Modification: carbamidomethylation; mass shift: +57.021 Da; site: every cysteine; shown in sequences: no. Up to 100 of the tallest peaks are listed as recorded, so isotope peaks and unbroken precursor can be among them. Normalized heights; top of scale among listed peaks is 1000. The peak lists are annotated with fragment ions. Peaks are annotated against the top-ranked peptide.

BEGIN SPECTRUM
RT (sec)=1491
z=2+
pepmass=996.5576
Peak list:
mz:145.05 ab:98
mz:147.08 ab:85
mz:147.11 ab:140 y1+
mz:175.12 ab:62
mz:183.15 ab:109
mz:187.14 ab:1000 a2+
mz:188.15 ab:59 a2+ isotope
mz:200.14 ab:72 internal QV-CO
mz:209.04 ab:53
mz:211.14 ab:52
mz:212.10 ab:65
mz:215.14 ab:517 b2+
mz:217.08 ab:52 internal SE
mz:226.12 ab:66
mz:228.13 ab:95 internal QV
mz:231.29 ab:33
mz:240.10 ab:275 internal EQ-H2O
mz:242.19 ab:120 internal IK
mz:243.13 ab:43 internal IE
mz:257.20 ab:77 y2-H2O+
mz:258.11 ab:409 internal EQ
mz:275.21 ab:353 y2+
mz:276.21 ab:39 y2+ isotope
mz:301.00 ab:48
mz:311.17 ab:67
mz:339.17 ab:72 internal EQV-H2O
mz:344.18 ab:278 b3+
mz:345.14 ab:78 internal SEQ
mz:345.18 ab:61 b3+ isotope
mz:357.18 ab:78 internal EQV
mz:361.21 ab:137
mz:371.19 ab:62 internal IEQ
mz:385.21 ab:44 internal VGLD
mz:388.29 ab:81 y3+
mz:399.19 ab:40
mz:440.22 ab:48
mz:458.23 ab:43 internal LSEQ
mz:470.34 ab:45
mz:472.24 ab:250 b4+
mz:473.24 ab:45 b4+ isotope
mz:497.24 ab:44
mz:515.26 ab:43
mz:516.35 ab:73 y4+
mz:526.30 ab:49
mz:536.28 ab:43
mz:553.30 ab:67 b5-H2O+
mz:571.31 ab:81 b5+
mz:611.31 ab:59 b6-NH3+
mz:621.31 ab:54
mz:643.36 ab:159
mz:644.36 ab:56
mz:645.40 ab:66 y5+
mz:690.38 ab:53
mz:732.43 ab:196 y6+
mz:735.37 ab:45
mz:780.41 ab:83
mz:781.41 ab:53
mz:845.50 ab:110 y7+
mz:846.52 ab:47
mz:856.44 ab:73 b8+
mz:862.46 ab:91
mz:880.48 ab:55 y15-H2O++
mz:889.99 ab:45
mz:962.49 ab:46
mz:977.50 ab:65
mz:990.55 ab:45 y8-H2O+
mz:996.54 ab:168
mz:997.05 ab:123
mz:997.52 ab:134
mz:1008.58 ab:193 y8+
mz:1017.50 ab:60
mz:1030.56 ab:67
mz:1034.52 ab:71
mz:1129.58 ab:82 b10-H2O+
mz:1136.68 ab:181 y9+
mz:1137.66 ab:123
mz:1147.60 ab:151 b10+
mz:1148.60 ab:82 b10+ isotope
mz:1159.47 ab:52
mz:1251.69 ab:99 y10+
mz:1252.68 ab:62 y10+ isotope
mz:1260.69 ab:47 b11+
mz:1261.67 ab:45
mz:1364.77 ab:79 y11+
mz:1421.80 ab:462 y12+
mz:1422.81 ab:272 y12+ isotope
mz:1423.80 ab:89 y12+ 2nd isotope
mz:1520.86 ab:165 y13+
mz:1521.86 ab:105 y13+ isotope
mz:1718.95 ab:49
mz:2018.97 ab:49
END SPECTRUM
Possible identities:
- TIEQVGLDKYLSEQIKK [confident]
Formula: C89H150N22O29; Calculated mass: 1991.0939 Da; Bonds covered: 15 of 16; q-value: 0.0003; From protein: Bacterioferritin (bfrA, A0A0K2G9N6); Location: 140-156; Protein's organism: Nitrospira moscoviensis; Order not shown by the fragments: T1-I2

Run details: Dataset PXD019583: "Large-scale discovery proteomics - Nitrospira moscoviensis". The sample is from Nitrospira moscoviensis. Experimental condition: strain: M-1; genome: NZ_CP011801.1; material: cells; medium: NOB mineral salts medium with nitrite; setting: membrane bioreactor, steady state; extract: membrane protein fraction (DDM solubilised). Digest: trypsin. For these measurements the instrument was Q Exactive.